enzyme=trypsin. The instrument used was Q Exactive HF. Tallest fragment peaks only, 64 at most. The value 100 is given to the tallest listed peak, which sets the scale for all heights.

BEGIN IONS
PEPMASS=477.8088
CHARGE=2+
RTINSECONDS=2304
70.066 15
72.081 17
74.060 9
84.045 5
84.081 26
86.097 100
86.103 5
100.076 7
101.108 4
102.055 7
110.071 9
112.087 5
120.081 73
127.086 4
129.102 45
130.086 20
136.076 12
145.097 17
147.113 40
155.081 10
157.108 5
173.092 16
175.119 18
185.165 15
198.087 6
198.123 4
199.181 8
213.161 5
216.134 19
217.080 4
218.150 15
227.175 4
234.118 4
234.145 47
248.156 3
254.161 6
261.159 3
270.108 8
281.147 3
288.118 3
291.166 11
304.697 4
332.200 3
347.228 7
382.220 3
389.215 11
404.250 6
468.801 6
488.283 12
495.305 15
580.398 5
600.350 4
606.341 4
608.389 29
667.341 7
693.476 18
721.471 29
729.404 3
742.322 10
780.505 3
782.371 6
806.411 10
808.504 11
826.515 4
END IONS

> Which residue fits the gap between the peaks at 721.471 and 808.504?
The gap equals 87.033 and corresponds to serine (S), which has a residue mass of 87.032.

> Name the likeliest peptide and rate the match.
RPQLLISK - secure, 99%

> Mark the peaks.
  70.07 Imm-P
  84.05 Imm-Q-NH3
  84.08 Imm-K-NH3
  86.10 Imm-L/I
  101.11 Imm-K
  112.09 Imm-R-NH3
  129.10 y1-H2O
  130.09 y1-NH3
  147.11 y1
  199.18 LL-CO internal
  216.13 y2-H2O
  227.18 LL internal
  234.15 y2
  248.16 b4++
  254.16 b2
  304.70 b5++
  347.23 y3
  382.22 b3
  468.80 p-H2O++
  495.31 b4
  608.39 b5
  693.48 a6
  721.47 b6
  780.51 y7-H2O
  808.50 b7